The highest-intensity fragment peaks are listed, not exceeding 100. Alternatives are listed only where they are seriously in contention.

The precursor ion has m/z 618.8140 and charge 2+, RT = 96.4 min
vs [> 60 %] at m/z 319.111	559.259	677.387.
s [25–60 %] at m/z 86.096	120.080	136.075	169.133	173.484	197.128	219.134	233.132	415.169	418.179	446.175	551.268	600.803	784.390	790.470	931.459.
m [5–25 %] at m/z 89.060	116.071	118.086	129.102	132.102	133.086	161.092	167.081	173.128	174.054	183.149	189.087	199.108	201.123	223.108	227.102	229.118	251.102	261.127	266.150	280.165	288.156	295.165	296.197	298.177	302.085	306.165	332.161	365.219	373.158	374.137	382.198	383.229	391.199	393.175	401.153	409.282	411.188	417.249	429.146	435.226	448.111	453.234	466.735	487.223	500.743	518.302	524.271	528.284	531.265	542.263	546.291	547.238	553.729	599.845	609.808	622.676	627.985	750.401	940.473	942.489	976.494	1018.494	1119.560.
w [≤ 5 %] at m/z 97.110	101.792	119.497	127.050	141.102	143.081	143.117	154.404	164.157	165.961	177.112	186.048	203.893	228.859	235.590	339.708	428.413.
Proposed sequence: M[Oxidation]LPEPSLFSTV - 0.99
Mods: oxidation on M1; Formula: C56H89N11O18S; Theoretical neutral mass: 1235.6108 Da; Bond coverage: 6 of 10; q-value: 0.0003; Order taken from the database: M1-L2, P3-E4, P5-L7
Assignments: a2 = 233.132, b7 = 784.390, b8 = 931.459, L/I immonium = 86.096, b2-CH4SO = 197.128, y2 = 219.134, F immonium = 120.080, b2 = 261.127, y7 = 750.401, y2-H2O = 201.123, b9 = 1018.494, parent-H2O++ = 609.808, y3 = 306.165, b4 = 487.223, internal PSL = 298.177, internal PSL-H2O = 280.165, y4 = 453.234, y1 = 118.086, y9 = 976.494, internal PEPS = 411.188, y4-H2O = 435.226, y3-H2O = 288.156, internal PEPSL = 524.271

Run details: Source species: Homo sapiens. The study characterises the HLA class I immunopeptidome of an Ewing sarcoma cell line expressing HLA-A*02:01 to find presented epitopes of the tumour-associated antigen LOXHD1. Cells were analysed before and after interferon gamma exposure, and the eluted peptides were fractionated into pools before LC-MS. Sample conditions: run type: fraction series; strain: SK-N-MC expressing HLA-A*02:01; material: cells; health: Ewing sarcoma; treatment: interferon gamma; dose: 100 IU/mL; time: 24 h; extract: HLA class I peptides (bb7.2 immunoprecipitation); fraction: 2. Data were acquired on peptides that had not been treated with a protease. Instrument and fragmentation method: Orbitrap Fusion, HCD.